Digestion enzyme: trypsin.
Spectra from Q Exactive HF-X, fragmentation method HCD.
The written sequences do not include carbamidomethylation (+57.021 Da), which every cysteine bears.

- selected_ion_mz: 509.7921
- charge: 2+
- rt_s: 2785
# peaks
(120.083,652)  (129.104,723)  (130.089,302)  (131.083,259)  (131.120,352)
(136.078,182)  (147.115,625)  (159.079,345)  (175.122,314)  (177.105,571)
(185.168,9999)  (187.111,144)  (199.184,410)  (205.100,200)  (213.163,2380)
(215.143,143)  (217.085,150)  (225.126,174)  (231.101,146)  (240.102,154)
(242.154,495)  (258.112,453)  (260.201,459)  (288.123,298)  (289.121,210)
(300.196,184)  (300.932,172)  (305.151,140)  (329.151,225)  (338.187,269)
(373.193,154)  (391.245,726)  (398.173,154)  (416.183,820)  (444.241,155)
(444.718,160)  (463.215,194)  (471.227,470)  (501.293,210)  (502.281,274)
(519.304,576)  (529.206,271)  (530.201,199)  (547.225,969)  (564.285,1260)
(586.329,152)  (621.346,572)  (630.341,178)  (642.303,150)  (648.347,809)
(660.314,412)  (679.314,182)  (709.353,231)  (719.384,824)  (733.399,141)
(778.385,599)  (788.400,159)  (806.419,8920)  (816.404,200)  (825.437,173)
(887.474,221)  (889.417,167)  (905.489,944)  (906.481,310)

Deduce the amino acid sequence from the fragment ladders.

A precursor at m/z 509.7921 with charge 2+ means a neutral mass of 1017.570 Da.

In the y series, reading runs from the C-terminus and begins at water plus a proton (19.018):
y1 147.115: +128.097 = K
y2 260.201: +113.086 = L/I
y3 391.245: +131.044 = M
y4 519.304: +128.059 = Q
y5 648.347: +129.043 = E
y6 719.384: +71.037 = A
y7 806.419: +87.035 = S
y8 905.489: +99.070 = V
Final y -> MH+: 113.09 = L/I

From the N-terminus, the b series, with one proton (1.007) as its origin:
b2 213.163: +212.156 = a gap that fits L/I + V (order open)
b3 300.196: +87.033 = S

It matches LVSAEQMLK, which is 1017.553 Da by calculation. The masses do not tell L from I, so that choice is not read from the ladders.

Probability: 99%
Explained peaks:
  147.115 y1 +K
  260.201 y2 +L
  391.245 y3 +M
  519.304 y4 +Q
  648.347 y5 +E
  719.384 y6 +A
  806.419 y7 +S
  905.489 y8 +V
  213.163 b2 +LV
  300.196 b3 +S
  129.104 y1-18
  130.089 y1-17
  501.293 y4-18
  502.281 y4-17
  630.341 y5-18
  887.474 y8-18
  444.241 y8-18^2
  185.168 a2
  131.083 internal-SA-28
  159.079 internal-SA
  187.111 internal-VS
  240.102 internal-EQ-18
  258.112 internal-EQ
  288.123 internal-SAE
  329.151 internal-AEQ
  373.193 internal-QML
  416.183 internal-SAEQ